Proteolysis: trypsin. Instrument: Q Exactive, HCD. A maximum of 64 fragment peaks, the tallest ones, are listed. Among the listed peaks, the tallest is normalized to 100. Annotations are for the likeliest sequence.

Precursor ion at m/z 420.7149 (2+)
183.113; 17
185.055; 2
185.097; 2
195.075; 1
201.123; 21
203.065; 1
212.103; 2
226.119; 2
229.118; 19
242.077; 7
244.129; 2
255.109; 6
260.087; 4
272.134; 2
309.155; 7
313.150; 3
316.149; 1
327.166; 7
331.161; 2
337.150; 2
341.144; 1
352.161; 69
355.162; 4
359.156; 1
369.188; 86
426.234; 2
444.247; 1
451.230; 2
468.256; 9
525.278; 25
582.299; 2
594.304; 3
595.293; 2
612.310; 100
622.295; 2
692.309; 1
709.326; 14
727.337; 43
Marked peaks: 272.134 -> y2 +D(-h2o)R, 369.188 -> y3 +P, 468.256 -> y4 +V, 525.278 -> y5 +G, 612.310 -> y6 +S, 727.337 -> y7 +D, 229.118 -> b2 +LD, 316.149 -> b3 +S, 255.109 -> y2-NH3, 352.161 -> y3-NH3, 451.230 -> y4-NH3, 226.119 -> y4-NH3(2+), 594.304 -> y6-H2O, 709.326 -> y7-H2O, 355.162 -> b4-H2O, 201.123 -> a2, 185.055 -> int. DS-H2O, 195.075 -> int. PD(-h2o), 203.065 -> int. DS, 242.077 -> int. DSG-H2O, 244.129 -> int. SGV, 260.087 -> int. DSG, 359.156 -> int. DSGV
Proposed sequence: LDSGVPD(-h2o)R, probability 0.85
Mods: dehydration on D7
Formula: C35H57N11O13
Error: +1.8 ppm
Observed mass: 839.415 Da
Residues the ladder does not order: D7-R8